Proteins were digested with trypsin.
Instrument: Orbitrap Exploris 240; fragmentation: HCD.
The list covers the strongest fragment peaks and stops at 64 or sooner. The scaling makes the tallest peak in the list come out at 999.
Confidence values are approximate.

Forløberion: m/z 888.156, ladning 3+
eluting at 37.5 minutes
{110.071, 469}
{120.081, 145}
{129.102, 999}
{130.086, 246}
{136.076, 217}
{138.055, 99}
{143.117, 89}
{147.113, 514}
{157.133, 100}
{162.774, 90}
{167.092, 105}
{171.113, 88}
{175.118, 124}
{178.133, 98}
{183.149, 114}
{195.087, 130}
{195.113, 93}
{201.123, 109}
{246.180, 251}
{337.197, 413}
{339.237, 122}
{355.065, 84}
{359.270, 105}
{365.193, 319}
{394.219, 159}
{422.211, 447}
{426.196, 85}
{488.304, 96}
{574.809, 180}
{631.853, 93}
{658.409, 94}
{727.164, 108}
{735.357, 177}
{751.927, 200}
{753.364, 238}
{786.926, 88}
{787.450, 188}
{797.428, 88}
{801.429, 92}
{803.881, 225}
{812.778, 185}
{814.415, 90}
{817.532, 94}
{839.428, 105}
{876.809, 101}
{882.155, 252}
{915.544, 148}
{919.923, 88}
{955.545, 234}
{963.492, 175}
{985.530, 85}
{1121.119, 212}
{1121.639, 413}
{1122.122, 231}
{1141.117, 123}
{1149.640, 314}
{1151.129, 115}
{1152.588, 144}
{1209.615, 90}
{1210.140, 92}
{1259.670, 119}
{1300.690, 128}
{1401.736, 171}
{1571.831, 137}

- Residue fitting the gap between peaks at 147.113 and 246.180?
  Delta = 99.067; match: valine (V) (residue mass 99.068).

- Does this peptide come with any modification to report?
  No.

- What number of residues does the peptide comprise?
  25 residues in total.

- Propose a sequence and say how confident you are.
  1) LGGHGPSFPLKGITEQQKEGLEIVK 0.99

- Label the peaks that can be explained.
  {"147.113": "y1", "246.180": "y2", "359.270": "y3", "488.304": "y4", "658.409": "y6", "787.450": "y7", "915.544": "y8", "1300.690": "y11", "1401.736": "y12", "1571.831": "y14", "955.545": "y17++", "1121.119": "y20++", "1149.640": "y21++", "171.113": "b2", "365.193": "b4", "422.211": "b5", "753.364": "b8", "963.492": "b10", "574.809": "b12++", "1152.588": "b22++", "129.102": "y1-H2O", "130.086": "y1-NH3", "1141.117": "y21-NH3++", "735.357": "b8-H2O", "801.429": "b16-H2O++", "143.117": "a2", "337.197": "a4", "394.219": "a5", "882.155": "parent-H2O+++", "167.092": "internal-GH-CO", "195.087": "internal-GH", "339.237": "internal-PLK", "110.071": "imm. H", "120.081": "imm. F"}

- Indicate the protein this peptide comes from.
  X-ray repair cross-complementing protein 5 (XRCC5, P13010), residues 185 to 209.

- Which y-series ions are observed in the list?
  y1, y2, y3, y4, y6, y7, y8, y11, y12, y14, y17, y20 and y21.

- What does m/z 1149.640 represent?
  m/z 1149.640 is due to y21++, that is, the last 21 residues (GPSFPLKGITEQQKEGLEIVK), charge 2+.

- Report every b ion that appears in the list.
  b2, b4, b5, b8, b10, b12 and b22.